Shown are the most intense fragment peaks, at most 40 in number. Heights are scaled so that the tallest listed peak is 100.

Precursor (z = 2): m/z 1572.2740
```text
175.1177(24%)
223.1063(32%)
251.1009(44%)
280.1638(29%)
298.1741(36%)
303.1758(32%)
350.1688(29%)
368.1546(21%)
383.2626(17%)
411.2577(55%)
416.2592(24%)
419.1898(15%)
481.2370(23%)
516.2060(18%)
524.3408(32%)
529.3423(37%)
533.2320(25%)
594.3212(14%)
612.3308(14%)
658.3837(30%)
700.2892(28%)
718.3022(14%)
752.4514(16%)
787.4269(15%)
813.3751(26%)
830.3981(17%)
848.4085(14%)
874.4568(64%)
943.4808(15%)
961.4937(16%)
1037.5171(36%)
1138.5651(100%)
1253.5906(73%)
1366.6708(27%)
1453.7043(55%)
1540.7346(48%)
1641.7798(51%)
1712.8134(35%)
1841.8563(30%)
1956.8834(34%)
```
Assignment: SYVSNPSILILDEATSSIDTYSEELIQR
Conf.: 0.99
Molecular formula: C137H219N33O51; Mass error: -7.1 ppm; Explained intensity: 86%; Bond coverage: 21 of 27; Source protein: ABC transporter, transmembrane region (Fjoh_4668, A5FAV1); Organism: Flavobacterium johnsoniae; Precursor neutral mass: 3142.533 Da
Fragment ions:
- y9, 1138.57
- y10, 1253.59
- y7, 874.46
- int. PSIL, 411.26
- y12, 1453.70
- y14, 1641.78
- y13, 1540.73
- b2, 251.10
- y4, 529.34
- int. PSI, 298.17
- y8, 1037.52
- y15, 1712.81
- y17, 1956.88
- int. PSILI, 524.34
- y2, 303.18
- a2, 223.11
- y5, 658.38
- y16, 1841.86
- b3, 350.17
- int. PSI-H2O, 280.16
- y11, 1366.67
- b5-H2O, 533.23
- y1, 175.12
- y3, 416.26
- b8-H2O, 830.40
- b9, 961.49
- b4-H2O, 419.19
- y6, 787.43
- b9-H2O, 943.48
- b7-NH3, 718.30
- b8, 848.41

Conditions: Biological source: Flavobacterium johnsoniae UW101. Recorded for this sample: strain: UW101; material: soluble fraction; extract: SDS-PAGE gel bands, trypsin digest. Protease for the digest: trypsin. Data acquired on Orbitrap Fusion Lumos.